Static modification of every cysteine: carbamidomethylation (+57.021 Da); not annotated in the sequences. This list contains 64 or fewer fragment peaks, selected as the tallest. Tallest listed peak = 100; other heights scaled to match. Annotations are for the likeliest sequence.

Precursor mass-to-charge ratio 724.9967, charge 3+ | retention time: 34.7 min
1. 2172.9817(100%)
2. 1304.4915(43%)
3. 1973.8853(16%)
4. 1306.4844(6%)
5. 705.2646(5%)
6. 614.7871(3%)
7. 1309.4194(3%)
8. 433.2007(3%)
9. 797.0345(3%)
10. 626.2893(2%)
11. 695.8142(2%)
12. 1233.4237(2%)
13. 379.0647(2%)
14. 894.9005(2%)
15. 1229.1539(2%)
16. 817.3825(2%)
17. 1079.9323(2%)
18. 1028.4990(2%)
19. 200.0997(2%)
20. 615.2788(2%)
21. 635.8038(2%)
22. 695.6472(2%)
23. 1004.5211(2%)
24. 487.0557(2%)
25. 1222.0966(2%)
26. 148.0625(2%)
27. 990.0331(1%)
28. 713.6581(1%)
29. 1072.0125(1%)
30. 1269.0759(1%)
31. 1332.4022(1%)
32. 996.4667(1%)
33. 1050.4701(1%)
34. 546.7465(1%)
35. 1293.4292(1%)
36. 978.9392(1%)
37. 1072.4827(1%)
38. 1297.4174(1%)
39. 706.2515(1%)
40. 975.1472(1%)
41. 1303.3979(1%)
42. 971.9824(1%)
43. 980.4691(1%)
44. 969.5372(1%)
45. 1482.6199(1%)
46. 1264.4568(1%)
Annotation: {"2172.9817": "prec", "1973.8853": "y17", "894.9005": "y15 2+", "817.3825": "y7", "200.0997": "b2", "615.2788": "y5-NH3", "978.9392": "y17-NH3 2+"}
Peptide candidates:
- AQGQEQAEEEQKNAQEAER (0.60)
Observed mass: 2171.968 Da

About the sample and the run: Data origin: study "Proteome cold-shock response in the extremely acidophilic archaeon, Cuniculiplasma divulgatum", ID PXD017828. Source organism: Cuniculiplasma divulgatum. The sample: strain: S5 (JCM 30642T); material: cells; medium: modified DSMZ medium 88. Digest: trypsin.